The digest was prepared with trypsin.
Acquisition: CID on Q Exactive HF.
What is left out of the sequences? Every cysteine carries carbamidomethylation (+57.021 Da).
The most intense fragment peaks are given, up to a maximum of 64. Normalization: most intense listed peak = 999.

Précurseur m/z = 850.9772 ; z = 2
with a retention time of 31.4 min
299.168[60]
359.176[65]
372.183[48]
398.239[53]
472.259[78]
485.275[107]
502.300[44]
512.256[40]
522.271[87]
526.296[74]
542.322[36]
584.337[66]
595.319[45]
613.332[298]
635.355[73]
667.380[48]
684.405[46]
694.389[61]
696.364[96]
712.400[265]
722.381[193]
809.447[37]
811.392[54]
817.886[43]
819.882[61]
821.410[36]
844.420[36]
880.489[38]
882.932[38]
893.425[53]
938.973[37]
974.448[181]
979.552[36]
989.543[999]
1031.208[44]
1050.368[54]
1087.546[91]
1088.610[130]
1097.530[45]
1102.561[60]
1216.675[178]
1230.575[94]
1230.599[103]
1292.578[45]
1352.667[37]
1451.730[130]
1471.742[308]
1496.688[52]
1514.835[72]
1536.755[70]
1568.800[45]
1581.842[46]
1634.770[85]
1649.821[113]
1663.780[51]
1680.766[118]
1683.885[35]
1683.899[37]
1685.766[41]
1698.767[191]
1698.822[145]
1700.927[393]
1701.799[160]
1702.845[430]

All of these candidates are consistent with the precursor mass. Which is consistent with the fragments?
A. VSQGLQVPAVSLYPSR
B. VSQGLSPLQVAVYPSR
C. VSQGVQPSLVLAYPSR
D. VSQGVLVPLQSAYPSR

A
Compare the matched b and y ions: 14 for A, 5 for B, 4 for C and 4 for D.

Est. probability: 99%
Annotated peaks: 522.271 = y4+ | 635.355 = y5+ | 722.381 = y6+ | 989.543 = y9+ | 1088.610 = y10+ | 1216.675 = y11+ | 1514.835 = y14+ | 372.183 = b4+ | 485.275 = b5+ | 613.332 = b6+ | 712.400 = b7+ | 809.447 = b8+ | 880.489 = b9+ | 979.552 = b10+ | 595.319 = b6-H2O+ | 694.389 = b7-H2O+ | 684.405 = a7+ | 1700.927 = precursor+ | 398.239 = int(GLQV)